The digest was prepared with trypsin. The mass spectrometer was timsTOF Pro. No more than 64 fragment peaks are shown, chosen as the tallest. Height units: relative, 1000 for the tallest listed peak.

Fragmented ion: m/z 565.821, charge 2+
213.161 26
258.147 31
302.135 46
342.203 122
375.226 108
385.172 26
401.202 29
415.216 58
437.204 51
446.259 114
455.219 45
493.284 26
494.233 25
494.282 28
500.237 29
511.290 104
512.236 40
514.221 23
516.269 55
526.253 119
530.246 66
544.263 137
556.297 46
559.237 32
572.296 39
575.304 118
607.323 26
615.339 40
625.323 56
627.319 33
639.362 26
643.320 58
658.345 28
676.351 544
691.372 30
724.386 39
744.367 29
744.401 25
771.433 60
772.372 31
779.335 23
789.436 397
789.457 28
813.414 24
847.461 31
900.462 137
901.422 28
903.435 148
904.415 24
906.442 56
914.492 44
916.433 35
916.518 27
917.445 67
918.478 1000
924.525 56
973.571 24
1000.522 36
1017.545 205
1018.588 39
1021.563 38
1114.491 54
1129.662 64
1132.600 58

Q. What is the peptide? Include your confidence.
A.
1. LVEITEAVEK - 99%

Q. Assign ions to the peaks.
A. b2 = 213.161 | y2-H2O = 258.147 | int TEA = 302.135 | b3 = 342.203 | y3 = 375.226 | int TEAV = 401.202 | int ITEA = 415.216 | y4 = 446.259 | y5 = 575.304 | y6-H2O = 658.345 | y6 = 676.351 | y7 = 789.436 | y8-H2O = 900.462 | y8 = 918.478 | y9-NH3 = 1000.522 | y9 = 1017.545

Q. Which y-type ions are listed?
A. y3, y4, y5, y6, y7, y8 and y9.

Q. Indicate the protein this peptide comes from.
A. RNA ligase domain-containing protein (XAT740_LOCUS20774, A0A814SI45, Adineta ricciae), residues 208 to 217.

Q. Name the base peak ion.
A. mz=918.478; ion=y8; description=the last 8 residues (EITEAVEK), charge 1+

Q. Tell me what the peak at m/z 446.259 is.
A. At m/z 446.259 the ion is y4, which denotes the last 4 residues (AVEK), charge 1+.